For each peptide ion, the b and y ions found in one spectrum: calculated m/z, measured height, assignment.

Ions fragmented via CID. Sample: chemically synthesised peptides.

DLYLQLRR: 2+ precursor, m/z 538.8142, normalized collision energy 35
175.119	50	y1
229.118	30	b2
343.227	20	y5(2+)
392.182	50	b3
424.759	60	y6(2+)
444.304	10	y3
481.301	999	y7(2+)
505.266	10	b4
572.363	20	y4
685.447	10	y5
902.509	120	b7

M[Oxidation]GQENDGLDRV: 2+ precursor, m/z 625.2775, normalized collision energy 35
205.064	61	b2
274.187	215	y2
333.123	184	b3
389.214	369	y3
459.220	61	y8(2+)
462.165	154	b4
502.298	215	y4
523.249	123	y9(2+)
551.760	92	y10(2+)
559.320	999	y5
566.738	492	b10(2+)
576.208	246	b5
674.347	507	y6
691.235	261	b6
748.257	31	b7
788.390	584	y7
861.341	77	b8
917.432	599	y8
976.368	123	b9
1045.491	92	y9
1102.512	92	y10

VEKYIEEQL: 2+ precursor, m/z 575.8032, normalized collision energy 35
229.118	250	b2
260.160	170	y2
260.642	10	b4(2+)
357.213	160	b3
389.203	160	y3
446.227	70	b7(2+)
510.256	879	b8(2+)
518.246	490	y4
520.277	140	b4
526.269	20	y8(2+)
631.330	100	y5
633.361	999	b5
762.403	539	b6
794.393	380	y6
891.446	440	b7
922.488	500	y7
1019.504	250	b8
1051.531	50	y8

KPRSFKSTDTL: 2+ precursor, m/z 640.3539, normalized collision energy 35
226.155	22	b2
233.150	43	y2
372.729	87	b6(2+)
382.256	43	b3
449.224	22	y4
449.729	22	y8(2+)
466.769	130	b8(2+)
469.288	22	b4
524.283	999	b9(2+)
527.780	65	y9(2+)
536.256	22	y5
574.807	956	b10(2+)
576.306	174	y10(2+)
616.357	130	b5
664.351	43	y6
744.452	326	b6
831.484	43	b7
898.452	43	y8
932.531	22	b8
1047.558	109	b9
1054.553	43	y9
1151.605	65	y10

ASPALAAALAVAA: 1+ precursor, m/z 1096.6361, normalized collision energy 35
582.325	20	b7
653.362	30	b8
766.446	130	b9
837.483	400	b10
936.551	959	b11
938.567	20	y11
1007.588	999	b12
1025.599	50	y12

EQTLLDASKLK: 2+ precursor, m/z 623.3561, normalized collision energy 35
258.108	100	b2
475.324	200	y4
494.806	200	y9(2+)
546.361	599	y5
550.303	200	b10(2+)
558.835	200	y10(2+)
661.388	999	y6
774.472	999	y7
887.556	400	y8
988.604	899	y9
1099.599	200	b10

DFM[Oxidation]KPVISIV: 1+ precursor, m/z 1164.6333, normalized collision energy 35
410.138	70	b3
538.233	40	b4
627.408	250	y6
635.286	10	b5
734.354	200	b6
755.503	150	y7
847.438	639	b7
902.538	70	y8
934.470	280	b8
1047.554	999	b9
1049.606	320	y9

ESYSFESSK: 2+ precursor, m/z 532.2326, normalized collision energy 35
217.082	20	b2
234.145	70	y2
321.177	440	y3
380.145	10	b3
424.195	290	y7(2+)
450.219	999	y4
467.177	20	b4
597.288	679	y5
684.320	420	y6
847.383	80	y7

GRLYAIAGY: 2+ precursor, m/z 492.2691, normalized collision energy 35
182.081	999	y1
239.103	559	y2
310.140	569	y3
327.214	70	b3
337.703	50	b6(2+)
373.221	70	b7(2+)
401.732	310	b8(2+)
423.224	90	y4
463.758	40	y8(2+)
561.314	130	b5
657.324	20	y6
674.398	899	b6
745.436	889	b7
770.408	20	y7
802.457	749	b8

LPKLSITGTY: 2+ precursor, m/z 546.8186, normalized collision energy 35
211.144	60	b2
270.181	30	b5(2+)
283.129	10	y2
326.723	20	b6(2+)
339.239	20	b3
340.150	160	y3
377.247	30	b7(2+)
405.758	20	b8(2+)
441.198	40	y4
441.750	30	y8(2+)
452.323	110	b4
456.282	20	b9(2+)
490.277	999	y9(2+)
539.355	30	b5
641.314	90	y6
652.439	20	b6
753.487	170	b7
754.398	90	y7
882.493	190	y8
979.546	40	y9

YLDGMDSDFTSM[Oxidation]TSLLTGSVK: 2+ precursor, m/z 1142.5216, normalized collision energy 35
333.213	40	y3
390.235	210	y4
392.182	100	b3
449.203	40	b4
491.282	430	y5
526.786	50	y10(2+)
570.302	40	y11(2+)
580.244	120	b5
604.366	649	y6
620.826	90	y12(2+)
694.361	50	y13(2+)
695.271	230	b6
717.451	320	y7
751.874	20	y14(2+)
782.303	140	b7
804.483	619	y8
852.903	50	y16(2+)
897.329	290	b8
905.530	999	y9
918.424	90	y17(2+)
946.934	290	y18(2+)
1004.448	400	y19(2+)
1044.398	240	b9
1052.566	350	y10
1060.990	460	y20(2+)
1145.446	30	b10
1232.478	90	b11
1240.645	819	y12
1379.513	180	b12
1387.714	519	y13
1480.561	180	b13
1502.741	270	y14
1567.593	80	b14
1589.773	450	y15
1680.677	160	b15
1704.800	360	y16
1793.761	200	b16
1835.840	50	y17
1892.862	90	y18
1894.808	90	b17

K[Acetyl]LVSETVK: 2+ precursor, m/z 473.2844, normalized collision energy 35
147.113	10	y1
246.181	10	y2
284.197	280	b2
347.229	40	y3
383.265	210	b3
563.304	370	y5
599.340	10	b5
662.372	999	y6
700.388	10	b6
775.456	70	y7
799.456	10	b7

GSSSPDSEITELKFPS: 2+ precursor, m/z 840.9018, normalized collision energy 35
319.125	40	b4
350.171	629	y3
478.266	579	y4
531.205	80	b6
575.803	20	y10(2+)
591.350	370	y5
666.320	10	b13(2+)
681.843	310	y12(2+)
720.393	260	y6
725.359	130	y13(2+)
739.854	280	b14(2+)
747.279	80	b8
768.875	80	y14(2+)
788.380	140	b15(2+)
812.391	50	y15(2+)
821.440	370	y7
860.363	110	b9
934.524	130	y8
961.411	80	b10
1063.567	40	y9
1090.453	160	b11
1150.599	90	y10
1203.538	549	b12
1331.633	569	b13
1362.679	220	y12
1449.711	20	y13
1478.701	999	b14